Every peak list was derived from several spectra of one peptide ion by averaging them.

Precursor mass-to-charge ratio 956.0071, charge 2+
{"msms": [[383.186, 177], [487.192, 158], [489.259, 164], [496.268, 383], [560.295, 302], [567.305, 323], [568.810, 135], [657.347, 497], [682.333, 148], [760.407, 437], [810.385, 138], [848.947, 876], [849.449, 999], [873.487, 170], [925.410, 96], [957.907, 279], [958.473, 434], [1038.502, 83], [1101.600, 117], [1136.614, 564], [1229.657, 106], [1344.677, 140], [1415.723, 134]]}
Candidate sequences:
1. VDPALADQDLITVANVEK: firm, 99%
Calculated monoisotopic mass: 1909.9997 Da
Share of listed intensity explained: 70%
Cleavages seen: 11 of 17
Residues the ladder does not order: V1-D2, P3-A4, T12-V13, N15-K18
Peak identities: 849.45 (y16^2+ iso1) | 848.95 (y16^2+) | 760.41 (y7) | 496.27 (b5) | 567.31 (b6) | 560.30 (y5) | 383.19 (b4) | 873.49 (y8) | 489.26 (y4) | 682.33 (b7) | 1344.68 (y12) | 810.39 (b8) | 1415.72 (y13) | 1101.60 (y10) | 1229.66 (y11) | 925.41 (b9) | 1038.50 (b10)

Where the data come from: Biological source: Zea mays. Fragmented by CID.